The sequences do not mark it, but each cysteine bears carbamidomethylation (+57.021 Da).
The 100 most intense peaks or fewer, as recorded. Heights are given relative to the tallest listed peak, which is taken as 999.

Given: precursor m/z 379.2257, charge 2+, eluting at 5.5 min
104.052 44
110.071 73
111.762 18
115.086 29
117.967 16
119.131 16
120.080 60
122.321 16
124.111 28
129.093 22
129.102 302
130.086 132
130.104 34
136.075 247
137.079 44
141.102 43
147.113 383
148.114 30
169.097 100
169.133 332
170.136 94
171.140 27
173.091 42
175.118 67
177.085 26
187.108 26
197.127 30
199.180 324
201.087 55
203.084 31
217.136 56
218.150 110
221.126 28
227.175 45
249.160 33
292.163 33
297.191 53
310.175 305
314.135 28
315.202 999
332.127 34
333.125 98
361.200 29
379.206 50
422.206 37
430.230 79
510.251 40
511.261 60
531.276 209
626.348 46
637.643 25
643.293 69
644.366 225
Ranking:
- ILTDPAK (99%)
PTMs: none
Chemical formula: C34H60N8O11
Calculated monoisotopic mass: 756.4382 Da
Mass error: -1.7 ppm
Share of listed intensity explained: 58%
Backbone bonds with an ion: 6 of 6
Fragment matches:
m/z 147.113: y1
m/z 218.150: y2
m/z 315.202: y3
m/z 430.230: y4
m/z 531.276: y5
m/z 644.366: y6
m/z 227.175: b2
m/z 129.102: y1-H2O
m/z 130.086: y1-NH3
m/z 297.191: y3-H2O
m/z 626.348: y6-H2O
m/z 199.180: a2
m/z 141.102: PA-CO internal
m/z 169.097: PA internal
m/z 314.135: TDP internal
m/z 130.104: y1-H2O M+1
m/z 148.114: y1 M+1

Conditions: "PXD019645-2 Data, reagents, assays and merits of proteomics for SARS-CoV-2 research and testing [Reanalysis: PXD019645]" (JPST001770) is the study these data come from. The proteins were cleaved with trypsin. Acquired on Orbitrap Fusion Lumos.